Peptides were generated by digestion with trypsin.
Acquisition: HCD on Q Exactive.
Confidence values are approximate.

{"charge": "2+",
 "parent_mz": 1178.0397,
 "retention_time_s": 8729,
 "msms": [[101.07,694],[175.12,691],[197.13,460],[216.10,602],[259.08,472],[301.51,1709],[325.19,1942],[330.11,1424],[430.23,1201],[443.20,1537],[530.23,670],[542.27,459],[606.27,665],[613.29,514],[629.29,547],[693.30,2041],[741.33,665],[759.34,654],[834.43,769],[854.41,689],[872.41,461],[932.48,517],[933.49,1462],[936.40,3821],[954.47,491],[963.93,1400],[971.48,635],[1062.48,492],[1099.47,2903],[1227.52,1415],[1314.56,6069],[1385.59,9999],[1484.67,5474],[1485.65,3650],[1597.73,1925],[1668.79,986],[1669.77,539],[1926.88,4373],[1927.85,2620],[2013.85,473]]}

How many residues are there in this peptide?
Peptide length = 21 residues.

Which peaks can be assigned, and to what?
1385.59	y(12)+
1314.56	y(11)+
1484.67	y(13)+
936.40	y(8)+
1099.47	y(9)+
693.30	y(6)+
325.19	b(3)-H2O+
1597.73	y(14)+
1227.52	y(10)+
430.23	b(4)+
1668.79	y(15)+
101.07	immonium Q
175.12	y(1)+
854.41	b(8)-NH3+
606.27	y(5)+
741.33	b(7)-NH3+
216.10	int QS
1062.48	y(19)-NH3++
197.13	b(2)-H2O+

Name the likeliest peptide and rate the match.
LTQSPC[Carbamidomethyl]ALVASQYGWSGNMER [90%]

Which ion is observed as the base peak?
Peak m/z 1385.59 -> y(12)+: the last 12 residues (ASQYGWSGNMER), charge 1+.

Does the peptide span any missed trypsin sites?
None present.

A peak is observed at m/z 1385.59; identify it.
m/z 1385.59 represents y(12)+, namely the last 12 residues (ASQYGWSGNMER), charge 1+.